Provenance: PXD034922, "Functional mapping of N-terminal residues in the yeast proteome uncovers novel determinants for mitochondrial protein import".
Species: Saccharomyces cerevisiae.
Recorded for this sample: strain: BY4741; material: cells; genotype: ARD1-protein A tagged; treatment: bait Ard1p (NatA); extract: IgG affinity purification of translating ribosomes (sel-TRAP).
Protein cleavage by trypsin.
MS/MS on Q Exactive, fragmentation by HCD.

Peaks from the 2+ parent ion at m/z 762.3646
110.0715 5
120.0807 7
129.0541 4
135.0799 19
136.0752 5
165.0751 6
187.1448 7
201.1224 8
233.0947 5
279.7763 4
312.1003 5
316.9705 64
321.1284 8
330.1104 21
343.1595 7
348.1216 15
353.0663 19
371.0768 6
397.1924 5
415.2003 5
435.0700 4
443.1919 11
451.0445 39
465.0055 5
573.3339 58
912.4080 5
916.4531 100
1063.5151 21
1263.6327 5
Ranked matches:
#1 EMSLFPMDPTLSR (prob. 0.90)
Molecular formula: C66H106N16O21S2; Monoisotopic mass: 1522.7160 Da; Error: -0.9 ppm; Share of listed intensity explained: 53%; Neutral mass: 1522.715 Da; Order not shown by the fragments: E1-M2, P6-D8, P9-R13
What each peak is: 120.0807 = imm(F), 201.1224 = SL internal, 233.0947 = a2, 330.1104 = b3-H2O, 348.1216 = b3, 443.1919 = b4-H2O, 573.3339 = y5, 916.4531 = y8, 1063.5151 = y9, 1263.6327 = y11